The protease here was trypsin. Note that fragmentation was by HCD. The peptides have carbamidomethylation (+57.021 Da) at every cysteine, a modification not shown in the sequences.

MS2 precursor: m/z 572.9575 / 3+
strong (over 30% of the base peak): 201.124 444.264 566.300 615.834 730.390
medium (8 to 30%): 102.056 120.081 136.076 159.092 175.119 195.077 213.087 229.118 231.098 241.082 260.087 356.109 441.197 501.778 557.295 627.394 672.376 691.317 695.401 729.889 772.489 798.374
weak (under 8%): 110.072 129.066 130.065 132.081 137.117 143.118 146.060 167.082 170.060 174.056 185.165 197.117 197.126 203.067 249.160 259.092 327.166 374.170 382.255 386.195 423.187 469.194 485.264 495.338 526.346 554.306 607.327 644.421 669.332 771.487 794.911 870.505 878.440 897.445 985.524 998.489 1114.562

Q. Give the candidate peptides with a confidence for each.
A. EEDIVEDGWTIVRR (near certain)

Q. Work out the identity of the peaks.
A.
ion	m/z
a1+	102.056
imm. W	159.092
y1+	175.119
int DI-CO	201.124
int DI	229.118
a2+	231.098
b2-H2O+	241.082
b2+	259.092
b3-H2O+	356.109
y7++	444.264
b4-H2O+	469.194
y8++	501.778
y4-NH3+	526.346
y9-H2O++	557.295
y9++	566.300
y10++	615.834
y5-NH3+	627.394
y5+	644.421
y11++	672.376
y12++	729.889
y12++ isotope	730.390
y8-NH3+	985.524
y9-NH3+	1114.562

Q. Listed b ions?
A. b2.